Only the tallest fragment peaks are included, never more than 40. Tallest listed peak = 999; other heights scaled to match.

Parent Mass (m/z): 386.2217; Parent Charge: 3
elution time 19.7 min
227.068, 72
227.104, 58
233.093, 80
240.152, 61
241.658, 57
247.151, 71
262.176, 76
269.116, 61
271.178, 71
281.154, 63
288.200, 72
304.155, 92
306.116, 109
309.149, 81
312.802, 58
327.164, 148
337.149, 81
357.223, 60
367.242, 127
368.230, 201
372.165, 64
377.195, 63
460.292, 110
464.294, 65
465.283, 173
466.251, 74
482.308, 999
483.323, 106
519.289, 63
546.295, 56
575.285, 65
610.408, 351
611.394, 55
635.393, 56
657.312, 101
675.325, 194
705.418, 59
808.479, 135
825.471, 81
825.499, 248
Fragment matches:
288.200  y2 +IR
482.308  y4 +PP
241.658  y4^2+
610.408  y5 +K
825.499  y7 +SQ
233.093  b2 +TM
271.178  y2-17
367.242  y3-18
368.230  y3-17
465.283  y4-17
808.479  y7-17
Plausible peptides:
1) TMVSQKPPIR (secure)
PTMs: none; Calculated mass: 1155.6434 Da; Precursor mass error: -0.1 ppm; Matched intensity: 52%; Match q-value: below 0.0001; Taxon: Caulobacter vibrioides; Measured neutral mass: 1155.643 Da

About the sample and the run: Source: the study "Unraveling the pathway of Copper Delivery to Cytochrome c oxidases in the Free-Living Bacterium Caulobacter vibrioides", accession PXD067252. Organism(s): Caulobacter vibrioides NA1000. Sample details: strain: NA1000; material: whole cells. The digest was prepared with trypsin. Analysis was carried out on timsTOF Pro.